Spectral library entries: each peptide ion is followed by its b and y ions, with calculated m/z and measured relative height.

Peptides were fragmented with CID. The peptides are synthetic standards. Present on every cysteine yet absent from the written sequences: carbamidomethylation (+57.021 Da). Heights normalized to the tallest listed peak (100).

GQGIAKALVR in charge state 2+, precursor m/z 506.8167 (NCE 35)
    (175.119;10) = y1+
    (186.087;15) = b2+
    (243.109;21) = b3+
    (274.187;6) = y2+
    (278.166;1) = b6++
    (329.224;5) = y6++
    (356.193;8) = b4+
    (370.227;1) = b8++
    (385.766;9) = y7++
    (387.271;14) = y3+
    (414.277;72) = y8++
    (419.761;1) = b9++
    (427.230;5) = b5+
    (458.309;42) = y4+
    (478.306;5) = y9++
    (555.325;3) = b6+
    (586.404;38) = y5+
    (626.362;5) = b7+
    (657.441;100) = y6+
    (739.446;4) = b8+
    (770.525;10) = y7+
    (827.546;52) = y8+
    (838.515;12) = b9+

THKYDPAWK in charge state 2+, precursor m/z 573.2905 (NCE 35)
    (239.114;27) = b2+
    (251.145;1) = y4++
    (323.153;1) = b5++
    (333.192;5) = y2+
    (367.209;7) = b3+
    (390.190;1) = y6++
    (404.229;1) = y3+
    (407.198;5) = b7++
    (454.237;2) = y7++
    (500.238;6) = b8++
    (501.282;100) = y4+
    (522.767;9) = y8++
    (530.272;4) = b4+
    (616.309;4) = y5+
    (645.299;82) = b5+
    (742.352;1) = b6+
    (779.372;27) = y6+
    (813.389;5) = b7+
    (907.467;45) = y7+
    (999.468;8) = b8+
    (1044.526;1) = y8+

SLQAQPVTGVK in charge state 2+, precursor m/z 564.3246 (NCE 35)
    (201.123;7) = b2+
    (246.181;1) = y2+
    (252.163;1) = y5++
    (303.203;6) = y3+
    (329.182;16) = b3+
    (400.219;22) = b4+
    (400.237;22) = y8++
    (404.250;11) = y4+
    (464.267;84) = y9++
    (503.319;2) = y5+
    (520.809;1) = y10++
    (528.278;43) = b5+
    (600.372;100) = y6+
    (625.330;1) = b6+
    (724.399;6) = b7+
    (728.430;31) = y7+
    (799.467;56) = y8+
    (825.446;5) = b8+
    (882.468;1) = b9+
    (927.526;18) = y9+
    (981.536;24) = b10+

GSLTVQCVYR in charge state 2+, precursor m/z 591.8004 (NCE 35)
    (175.119;4) = y1+
    (258.145;2) = b3+
    (338.182;28) = y2+
    (359.193;12) = b4+
    (363.174;1) = y5++
    (412.708;4) = y6++
    (437.251;7) = y3+
    (458.261;19) = b5+
    (463.232;10) = y7++
    (519.774;26) = y8++
    (563.290;2) = y9++
    (586.320;1) = b6+
    (597.281;15) = y4+
    (725.340;100) = y5+
    (746.350;3) = b7+
    (824.408;34) = y6+
    (845.419;12) = b8+
    (925.456;33) = y7+
    (1008.482;8) = b9+
    (1038.540;1) = y8+

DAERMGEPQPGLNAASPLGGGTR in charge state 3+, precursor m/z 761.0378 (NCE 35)
    (276.167;2) = y2+
    (280.661;2) = y6++
    (302.131;1) = b5++
    (316.114;2) = b3+
    (329.188;9) = y7++
    (333.188;1) = y3+
    (372.704;4) = y8++
    (390.210;5) = y4+
    (395.163;1) = b7++
    (408.222;1) = y9++
    (443.690;4) = b8++
    (443.741;4) = y10++
    (447.231;16) = y5+
    (472.215;3) = b4+
    (507.719;14) = b9++
    (556.245;4) = b10++
    (557.304;5) = y12++
    (560.315;4) = y6+
    (584.756;5) = b11++
    (585.815;5) = y13++
    (603.255;10) = b5+
    (634.341;95) = y14++
    (641.298;53) = b12++
    (657.368;56) = y7+
    (660.277;11) = b6+
    (698.320;37) = b13++
    (698.371;37) = y15++
    (733.838;84) = b14++
    (744.400;100) = y8+
    (746.897;42) = y16++
    (769.357;8) = b15++
    (789.320;45) = b7+
    (811.418;4) = y17++
    (812.873;67) = b16++
    (815.437;56) = y9+
    (839.929;13) = y18++
    (861.399;5) = b17++
    (886.372;19) = b8+
    (886.474;19) = y10+
    (905.449;9) = y19++
    (946.452;8) = b19++
    (983.500;8) = y20++
    (1000.517;29) = y11+
    (1003.473;4) = b21++
    (1014.431;54) = b9+
    (1053.997;5) = b22++
    (1111.484;2) = b10+
    (1113.601;2) = y12+
    (1168.505;2) = b11+
    (1170.623;5) = y13+
    (1267.675;10) = y14+
    (1281.589;6) = b12+
    (1395.632;2) = b13+
    (1395.734;2) = y15+
    (1466.669;1) = b14+
    (1537.706;1) = b15+
    (1624.738;1) = b16+
    (1809.891;1) = y19+